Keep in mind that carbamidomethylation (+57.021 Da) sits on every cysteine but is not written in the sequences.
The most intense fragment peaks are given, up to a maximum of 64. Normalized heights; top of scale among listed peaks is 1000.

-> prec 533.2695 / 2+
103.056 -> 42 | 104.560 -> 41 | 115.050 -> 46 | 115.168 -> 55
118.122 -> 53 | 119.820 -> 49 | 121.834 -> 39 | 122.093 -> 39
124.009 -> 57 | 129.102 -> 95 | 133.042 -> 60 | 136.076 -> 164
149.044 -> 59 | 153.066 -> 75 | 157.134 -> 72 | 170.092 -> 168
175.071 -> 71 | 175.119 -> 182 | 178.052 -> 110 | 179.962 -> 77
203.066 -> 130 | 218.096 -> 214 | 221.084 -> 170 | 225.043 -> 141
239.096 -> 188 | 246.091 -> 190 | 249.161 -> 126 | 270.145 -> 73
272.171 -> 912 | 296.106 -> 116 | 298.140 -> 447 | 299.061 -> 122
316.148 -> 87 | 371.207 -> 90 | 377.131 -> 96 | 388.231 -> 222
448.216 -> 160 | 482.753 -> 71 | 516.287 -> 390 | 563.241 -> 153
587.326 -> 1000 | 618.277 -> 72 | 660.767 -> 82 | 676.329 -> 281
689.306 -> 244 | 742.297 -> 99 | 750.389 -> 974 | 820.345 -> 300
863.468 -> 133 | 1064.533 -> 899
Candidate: DSLYAQGK[Formyl]R
Confidence in the match: strong, 90%
Formula: C45H72N14O16
Bond coverage: 6 of 8
Protein: Large ribosomal subunit protein eL42 (RPL36A, P83881)
Residues: 31-39
Organism: Homo sapiens
Observed mass: 1064.524 Da
Order not fixed by the main ion series: D1-S2, G7-K8
Peak annotations: 136.076 is Y immonium | 175.071 is a2 | 175.119 is y1 | 203.066 is b2 | 298.140 is b3-H2O | 316.148 is b3 | 371.207 is y3-NH3 | 388.231 is y3 | 516.287 is y4 | 587.326 is y5 | 750.389 is y6 | 863.468 is y7

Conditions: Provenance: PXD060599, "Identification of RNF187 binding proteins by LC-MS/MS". Source organism: Homo sapiens. Sample details: strain: human spermatogonial stem cell line; material: cell lysate immunoprecipitate; treatment: GFP control (anti-Flag IP); genotype: GFP control plasmid; medium: DMEM/F-12 with 10% FBS; extract: anti-Flag immunoprecipitation, in-gel tryptic digest. Digestion enzyme: trypsin. Measurements were performed with Orbitrap Fusion Lumos as the instrument. Multiply charged fragments may be listed at their singly charged m/z, since the data were charge-deconvoluted.